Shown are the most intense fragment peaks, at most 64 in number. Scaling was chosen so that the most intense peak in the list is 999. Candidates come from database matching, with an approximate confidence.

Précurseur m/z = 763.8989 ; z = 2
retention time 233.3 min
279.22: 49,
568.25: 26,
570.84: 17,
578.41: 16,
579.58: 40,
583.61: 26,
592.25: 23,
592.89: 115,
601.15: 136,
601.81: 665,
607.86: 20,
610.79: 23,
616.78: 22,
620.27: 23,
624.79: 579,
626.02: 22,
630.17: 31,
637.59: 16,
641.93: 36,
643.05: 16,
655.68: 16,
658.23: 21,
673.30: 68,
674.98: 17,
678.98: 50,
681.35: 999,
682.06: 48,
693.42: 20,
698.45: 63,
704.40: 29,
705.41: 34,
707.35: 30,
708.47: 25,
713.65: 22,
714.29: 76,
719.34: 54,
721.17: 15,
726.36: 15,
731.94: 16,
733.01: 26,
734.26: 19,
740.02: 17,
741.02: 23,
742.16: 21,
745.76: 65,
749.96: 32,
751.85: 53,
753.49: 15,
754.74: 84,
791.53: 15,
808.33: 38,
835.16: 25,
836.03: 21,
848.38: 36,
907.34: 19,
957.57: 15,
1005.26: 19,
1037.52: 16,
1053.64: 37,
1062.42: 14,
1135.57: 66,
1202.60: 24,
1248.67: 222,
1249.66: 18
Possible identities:
- (tmt)-NYIVEDGDIIF, 80%
Fragment annotation:
279.22: 49 y2,
568.25: 26 unassigned,
570.84: 17 unassigned,
578.41: 16 unassigned,
579.58: 40 unassigned,
583.61: 26 unassigned,
592.25: 23 a3,
592.89: 115 unassigned,
601.15: 136 unassigned,
601.81: 665 unassigned,
607.86: 20 unassigned,
610.79: 23 unassigned,
616.78: 22 unassigned,
620.27: 23 b3,
624.79: 579 unassigned,
626.02: 22 unassigned,
630.17: 31 unassigned,
637.59: 16 unassigned,
641.93: 36 unassigned,
643.05: 16 unassigned,
655.68: 16 unassigned,
658.23: 21 unassigned,
673.30: 68 unassigned,
674.98: 17 unassigned,
678.98: 50 unassigned,
681.35: 999 unassigned,
682.06: 48 unassigned,
693.42: 20 unassigned,
698.45: 63 unassigned,
704.40: 29 unassigned,
705.41: 34 unassigned,
707.35: 30 unassigned,
708.47: 25 unassigned,
713.65: 22 unassigned,
714.29: 76 unassigned,
719.34: 54 b4,
721.17: 15 unassigned,
726.36: 15 unassigned,
731.94: 16 unassigned,
733.01: 26 unassigned,
734.26: 19 unassigned,
740.02: 17 unassigned,
741.02: 23 unassigned,
742.16: 21 unassigned,
745.76: 65 unassigned,
749.96: 32 unassigned,
751.85: 53 unassigned,
753.49: 15 unassigned,
754.74: 84 p-H2O^2,
791.53: 15 unassigned,
808.33: 38 y7,
835.16: 25 unassigned,
836.03: 21 unassigned,
848.38: 36 b5,
907.34: 19 unassigned,
957.57: 15 unassigned,
1005.26: 19 unassigned,
1037.52: 16 unassigned,
1053.64: 37 unassigned,
1062.42: 14 unassigned,
1135.57: 66 b8,
1202.60: 24 unassigned,
1248.67: 222 b9,
1249.66: 18 b9 isotope

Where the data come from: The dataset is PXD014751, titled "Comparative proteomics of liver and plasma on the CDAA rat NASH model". The sample was prepared from Rattus norvegicus. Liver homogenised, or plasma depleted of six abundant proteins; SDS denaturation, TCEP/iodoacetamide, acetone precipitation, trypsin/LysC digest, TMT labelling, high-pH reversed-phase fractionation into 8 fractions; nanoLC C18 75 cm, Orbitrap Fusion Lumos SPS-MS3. Conditions of this sample: strain: Han Wistar (RjHan:WI); time: 12 weeks on diet; diet: CDAA and CSAA animals mixed in one TMT plex. Peptides were produced with trypsin as the protease. Tandem mass spectra were obtained on Orbitrap Fusion Lumos by means of CID fragmentation. The fragment scans are low resolution (about ±0.5 m/z).